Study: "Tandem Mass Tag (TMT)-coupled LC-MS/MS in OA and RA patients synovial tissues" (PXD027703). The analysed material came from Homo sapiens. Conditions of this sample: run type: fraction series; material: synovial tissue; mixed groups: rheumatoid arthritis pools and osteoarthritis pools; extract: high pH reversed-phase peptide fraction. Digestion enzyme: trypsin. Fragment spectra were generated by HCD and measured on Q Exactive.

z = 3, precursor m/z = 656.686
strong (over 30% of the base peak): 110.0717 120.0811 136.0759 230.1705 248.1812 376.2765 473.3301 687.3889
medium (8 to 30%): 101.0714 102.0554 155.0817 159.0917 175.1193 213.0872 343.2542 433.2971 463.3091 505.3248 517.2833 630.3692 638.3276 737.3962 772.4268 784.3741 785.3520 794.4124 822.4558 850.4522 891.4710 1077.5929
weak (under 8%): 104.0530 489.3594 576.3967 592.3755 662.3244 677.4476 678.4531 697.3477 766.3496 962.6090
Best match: (+229.16)-TGELGYLNPGVFTQSR
Confidence: firm, 99%
Chemical formula: C85[13C]4H139N22[15N]O27
Theoretical neutral mass: 1967.0315 Da
Backbone bonds with an ion: 9 of 15
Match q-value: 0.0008
From protein: Vitamin K-dependent gamma-carboxylase (GGCX, P38435)
Location: 420-435
Measured neutral mass: 1967.036 Da
Peak identities:
101.0714: imm Q
102.0554: imm E
120.0811: imm F
136.0759: imm Y
175.1193: y1
230.1705: intact tag
517.2833: b3
630.3692: b4
638.3276: y5
687.3889: b5
737.3962: y6
794.4124: y7
822.4558: a6
850.4522: b6
891.4710: y8